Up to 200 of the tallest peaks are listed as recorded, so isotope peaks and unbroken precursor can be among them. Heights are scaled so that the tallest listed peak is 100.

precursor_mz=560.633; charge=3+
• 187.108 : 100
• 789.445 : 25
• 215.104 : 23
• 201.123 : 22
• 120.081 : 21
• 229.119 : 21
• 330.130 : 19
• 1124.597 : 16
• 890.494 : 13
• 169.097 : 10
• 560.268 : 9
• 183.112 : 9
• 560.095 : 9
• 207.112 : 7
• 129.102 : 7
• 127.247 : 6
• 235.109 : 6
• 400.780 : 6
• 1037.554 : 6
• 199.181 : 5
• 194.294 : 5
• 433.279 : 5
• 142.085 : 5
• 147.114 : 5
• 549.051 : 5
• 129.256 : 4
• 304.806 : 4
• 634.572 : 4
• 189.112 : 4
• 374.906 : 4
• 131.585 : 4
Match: DVDLISFTGGIETGKK
Posterior probability: 0.99
Mods: none; Chemical formula: C74H122N18O26; Cleavages seen: 8 of 15; Protein match: Betaine aldehyde dehydrogenase (gbsA, P71016); Location: 219-234; Precursor neutral mass: 1678.877 Da; Residues whose order the peaks leave open: D1-V2, G9-E12, T13-K15
Ions assigned: 120.08 is immonium F | 129.10 is y(1)-H2O | 147.11 is y(1) | 183.11 is internal IS-H2O | 187.11 is a(2) | 201.12 is internal IS | 207.11 is internal SF-CO | 215.10 is b(2) | 229.12 is internal DL | 235.11 is internal SF | 330.13 is b(3) | 433.28 is y(4) | 789.45 is y(8) | 890.49 is y(9) | 1037.55 is y(10) | 1124.60 is y(11)

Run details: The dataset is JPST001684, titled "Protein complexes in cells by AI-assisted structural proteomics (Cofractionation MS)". Sample from Bacillus subtilis subsp. subtilis str. 168. Experimental condition: strain: 168. Proteins were proteolysed with trypsin. Acquisition was done on Q Exactive.